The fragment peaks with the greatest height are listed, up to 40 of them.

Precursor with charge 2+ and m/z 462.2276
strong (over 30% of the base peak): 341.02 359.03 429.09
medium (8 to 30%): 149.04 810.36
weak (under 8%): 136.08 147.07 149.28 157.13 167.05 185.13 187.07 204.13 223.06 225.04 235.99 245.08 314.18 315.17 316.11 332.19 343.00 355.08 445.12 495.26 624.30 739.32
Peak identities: 810.36 = y(7), 157.13 = a(2), 739.32 = y(6), 315.17 = y(3)-NH3, 624.30 = y(5), 495.26 = y(4), 185.13 = b(2), 314.18 = y(3)-H2O, 204.13 = y(2), 332.19 = y(3), 136.08 = Y immonium
Shortlist:
- IADEYQGK [99%]
Modifications: none
Molecular formula: C40H62N10O15
Calculated monoisotopic mass: 922.4396 Da
Precursor error: +1.1 ppm
Share of listed intensity explained: 18%
Backbone bonds with an ion: 6 of 7
Precursor neutral mass: 922.441 Da
Order not fixed by the main ion series: G7-K8

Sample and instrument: The digesting enzyme was trypsin. Instrument: Orbitrap Fusion Lumos, HCD.